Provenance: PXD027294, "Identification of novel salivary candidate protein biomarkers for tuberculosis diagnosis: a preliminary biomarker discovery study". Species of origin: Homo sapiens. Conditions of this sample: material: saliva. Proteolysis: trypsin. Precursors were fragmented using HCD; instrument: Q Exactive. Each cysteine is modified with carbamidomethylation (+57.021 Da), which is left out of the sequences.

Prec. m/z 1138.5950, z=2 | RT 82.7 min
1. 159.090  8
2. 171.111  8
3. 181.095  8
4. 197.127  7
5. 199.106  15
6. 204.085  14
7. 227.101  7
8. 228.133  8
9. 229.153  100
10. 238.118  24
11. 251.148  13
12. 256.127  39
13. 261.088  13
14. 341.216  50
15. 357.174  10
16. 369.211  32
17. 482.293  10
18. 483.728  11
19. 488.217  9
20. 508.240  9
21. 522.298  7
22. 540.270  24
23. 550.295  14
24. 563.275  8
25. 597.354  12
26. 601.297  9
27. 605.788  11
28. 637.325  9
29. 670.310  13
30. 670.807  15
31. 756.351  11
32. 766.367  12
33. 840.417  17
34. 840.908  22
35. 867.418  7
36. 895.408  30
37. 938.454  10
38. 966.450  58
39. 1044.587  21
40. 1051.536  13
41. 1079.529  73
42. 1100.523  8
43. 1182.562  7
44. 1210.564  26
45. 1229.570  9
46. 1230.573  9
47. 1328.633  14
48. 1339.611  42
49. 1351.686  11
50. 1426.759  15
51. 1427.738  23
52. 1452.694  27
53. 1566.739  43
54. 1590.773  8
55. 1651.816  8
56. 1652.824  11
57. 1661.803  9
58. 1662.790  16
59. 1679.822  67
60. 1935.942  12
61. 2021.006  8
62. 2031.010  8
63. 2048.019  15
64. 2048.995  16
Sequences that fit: {"HLEGLSEEAIMELNLPTGIPI": "99%"}
PTMs: none | Formula: C101H166N24O33S | Explained intensity: 78% | Source protein: Phosphoglycerate mutase 1 (PGAM1, P18669) | Protein's organism: Homo sapiens
Interpreted peaks: int. GL (171.111), int. PT-H2O (181.095), int. PT (199.106), int. LN (228.133), y2 (229.153), int. PTG-H2O (238.118), b2 (251.148), int. PTG (256.127), int. ME (261.088), int. LNL (341.216), int. ELN (357.174), int. LPTG (369.211), y5-H2O (482.293), int. MELN (488.217), a5 (522.298), b10²⁺ (540.270), b5 (550.295), y6 (597.354), b11²⁺ (605.788), b6 (637.325), b12²⁺ (670.310), b12²⁺ iso1 (670.807), b7 (766.367), b15²⁺ (840.417), a8 (867.418), b8 (895.408), a9 (938.454), b9 (966.450), a10 (1051.536), b10 (1079.529), b11 (1210.564), b12 (1339.611), b13 (1452.694), b14 (1566.739), a15 (1651.816), a15 iso1 (1652.824), b15-H2O (1661.803), b15-NH3 (1662.790), b15 (1679.822), b19-NH3 (2031.010), b19 (2048.019)